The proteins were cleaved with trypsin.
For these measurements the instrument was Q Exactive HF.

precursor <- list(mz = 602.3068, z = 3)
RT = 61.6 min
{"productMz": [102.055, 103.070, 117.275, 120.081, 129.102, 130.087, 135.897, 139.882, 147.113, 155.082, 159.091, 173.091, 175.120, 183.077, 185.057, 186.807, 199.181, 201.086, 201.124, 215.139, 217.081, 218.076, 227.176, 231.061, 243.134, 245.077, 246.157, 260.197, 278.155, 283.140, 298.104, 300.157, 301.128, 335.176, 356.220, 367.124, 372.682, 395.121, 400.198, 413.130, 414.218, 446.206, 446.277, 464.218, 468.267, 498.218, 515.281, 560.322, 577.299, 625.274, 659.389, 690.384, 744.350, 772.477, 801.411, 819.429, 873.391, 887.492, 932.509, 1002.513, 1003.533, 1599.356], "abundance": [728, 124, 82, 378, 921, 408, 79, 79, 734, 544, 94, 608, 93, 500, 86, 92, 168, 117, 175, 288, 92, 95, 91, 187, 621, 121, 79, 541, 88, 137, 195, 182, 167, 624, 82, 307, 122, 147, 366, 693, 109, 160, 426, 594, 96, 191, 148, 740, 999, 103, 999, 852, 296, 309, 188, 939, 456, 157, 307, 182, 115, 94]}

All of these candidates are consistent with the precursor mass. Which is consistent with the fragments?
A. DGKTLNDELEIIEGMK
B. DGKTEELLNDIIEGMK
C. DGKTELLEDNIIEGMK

Option A.

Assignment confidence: 0.99
Fragment annotation: y1 = 147.113, y2 = 278.155, y3 = 335.176, y4 = 464.218, y5 = 577.299, y6 = 690.384, y7 = 819.429, y8 = 932.509, b5 = 515.281, b7 = 744.350, b7++ = 372.682, b8 = 873.391, y1-H2O = 129.102, y1-NH3 = 130.087, y4-H2O = 446.206, y7-H2O = 801.411, b3-H2O = 283.140, int IEG = 300.157, int LEI = 356.220, imm(E) = 102.055